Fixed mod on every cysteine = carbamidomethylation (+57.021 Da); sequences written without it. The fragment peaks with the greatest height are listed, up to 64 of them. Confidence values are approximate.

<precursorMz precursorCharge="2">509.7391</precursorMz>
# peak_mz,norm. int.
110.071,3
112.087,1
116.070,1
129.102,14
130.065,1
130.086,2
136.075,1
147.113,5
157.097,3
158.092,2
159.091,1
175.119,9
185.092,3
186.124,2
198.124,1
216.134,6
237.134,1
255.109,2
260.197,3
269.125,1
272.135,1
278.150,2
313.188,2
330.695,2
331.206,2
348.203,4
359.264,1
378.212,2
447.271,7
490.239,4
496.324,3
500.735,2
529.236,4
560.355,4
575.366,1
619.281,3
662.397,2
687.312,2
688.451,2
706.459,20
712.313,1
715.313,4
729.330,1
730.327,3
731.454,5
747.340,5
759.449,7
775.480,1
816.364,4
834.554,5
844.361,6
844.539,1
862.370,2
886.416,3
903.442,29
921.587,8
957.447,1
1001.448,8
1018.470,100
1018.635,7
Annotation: immonium R-NH3 = 112.087, y1-NH3+ = 158.092, immonium W = 159.091, y1+ = 175.119, b2-NH3+ = 255.109, b2+ = 272.135, y3+ = 490.239, prec-H2O++ = 500.735, b4+ = 529.236, y4+ = 619.281, b5+ = 715.313, y5-H2O+ = 729.330, y5+ = 747.340, a6+ = 816.364, b6+ = 844.361, y6-NH3+ = 886.416, y6+ = 903.442, prec+ = 1018.470
ID: DRQEWER
Assignment confidence: confident, 99%
Modified residues: none
Cleavages seen: 6 of 6
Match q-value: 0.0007
Precursor neutral mass: 1017.464 Da
Order taken from the database: none

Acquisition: The sample was digested using trypsin. MS/MS acquired on Orbitrap Fusion Lumos.